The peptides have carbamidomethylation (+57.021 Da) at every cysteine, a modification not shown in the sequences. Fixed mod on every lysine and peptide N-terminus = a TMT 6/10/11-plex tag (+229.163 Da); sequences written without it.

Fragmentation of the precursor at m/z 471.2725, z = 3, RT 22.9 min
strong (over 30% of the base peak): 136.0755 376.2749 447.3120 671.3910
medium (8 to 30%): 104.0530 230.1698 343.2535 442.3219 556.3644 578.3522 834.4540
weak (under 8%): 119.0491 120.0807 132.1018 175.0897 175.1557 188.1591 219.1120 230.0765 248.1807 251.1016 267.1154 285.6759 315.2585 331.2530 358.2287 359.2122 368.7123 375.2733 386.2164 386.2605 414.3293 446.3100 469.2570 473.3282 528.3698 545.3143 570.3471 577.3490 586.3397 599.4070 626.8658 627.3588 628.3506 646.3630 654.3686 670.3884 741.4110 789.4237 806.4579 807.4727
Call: LVNDYMAK, probability 99%
Modifications: only the fixed ones
Theoretical neutral mass: 1410.7947 Da
Mass error: +0.7 ppm
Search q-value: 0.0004
Residues the ladder does not order: none
Matched peaks:
104.0530  immonium M
136.0755  immonium Y
230.0765  ND internal
230.1698  tag ion
315.2585  a1
343.2535  b1
376.2749  y1
414.3293  a2
442.3219  b2
447.3120  y2
528.3698  a3
556.3644  b3
578.3522  y3
654.3686  b4-NH3
671.3910  b4
741.4110  y4
806.4579  a5
834.4540  b5

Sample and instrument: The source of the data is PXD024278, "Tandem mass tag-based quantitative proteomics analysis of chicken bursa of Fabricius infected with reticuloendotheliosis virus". The sample material stems from Gallus gallus. Conditions of this sample: strain: specific-pathogen-free chicken; material: bursa of Fabricius; fraction: 5. The proteins had been digested by trypsin. Note that the data were acquired on Q Exactive Plus with HCD fragmentation.